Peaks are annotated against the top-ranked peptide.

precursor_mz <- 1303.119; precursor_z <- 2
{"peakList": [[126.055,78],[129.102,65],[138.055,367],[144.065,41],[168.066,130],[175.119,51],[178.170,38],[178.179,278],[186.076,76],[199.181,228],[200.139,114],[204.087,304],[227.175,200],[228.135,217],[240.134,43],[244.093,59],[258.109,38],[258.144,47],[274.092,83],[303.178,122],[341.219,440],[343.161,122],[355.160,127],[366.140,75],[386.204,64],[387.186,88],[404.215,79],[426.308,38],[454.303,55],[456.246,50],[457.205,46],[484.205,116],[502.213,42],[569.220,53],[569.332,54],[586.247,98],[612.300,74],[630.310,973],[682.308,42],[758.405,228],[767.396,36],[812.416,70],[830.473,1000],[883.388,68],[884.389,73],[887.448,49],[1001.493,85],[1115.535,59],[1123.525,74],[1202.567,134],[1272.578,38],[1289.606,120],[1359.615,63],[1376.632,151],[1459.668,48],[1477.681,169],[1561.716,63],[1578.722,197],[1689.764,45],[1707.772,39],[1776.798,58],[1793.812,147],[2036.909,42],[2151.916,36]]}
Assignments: y3 = 404.215 | y5 = 630.310 | y6 = 758.405 | y7 = 887.448 | y8 = 1001.493 | y9 = 1115.535 | y10 = 1202.567 | y11 = 1289.606 | y12 = 1376.632 | y13 = 1477.681 | y14 = 1578.722 | y16 = 1793.812 | y18 = 2036.909 | y19 = 2151.916 | b2 = 227.175 | b3 = 341.219 | b4 = 454.303 | b5 = 569.332 | b7 = 812.416 | y1-H2O = 129.102 | y2-H2O = 258.144 | y3-H2O = 386.204 | y3-NH3 = 387.186 | y5-H2O = 612.300 | y11-NH3 = 1272.578 | y12-NH3 = 1359.615 | y13-H2O = 1459.668 | y15-NH3 = 1689.764 | y16-NH3 = 1776.798 | a2 = 199.181 | a4 = 426.308 | internal-IN-CO = 200.139 | internal-IN = 228.135 | internal-NE = 244.093 | internal-EQ = 258.109 | internal-NLD = 343.161 | internal-PEQ = 355.160 | internal-INLD = 456.246 | internal-NLDN = 457.205 | internal-PEQE = 484.205
Top candidate: IINLDNESQTTSSSNNEKPEQEK
Conf.: 99%
Competing matches: -
Modified residues: none
Formula: C105H173N31O46
Protein: WD repeat-containing protein 48 (Wdr48, Q8BH57)
Protein's organism: Mus musculus
Neutral mass: 2604.223 Da

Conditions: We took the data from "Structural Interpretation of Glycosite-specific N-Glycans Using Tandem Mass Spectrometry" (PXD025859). Sample details: organism: Mus musculus; material: brain; treatment: hexosaminidase. The digestion used trypsin. Instrument used: Orbitrap Fusion Lumos. Fragmentation used: HCD.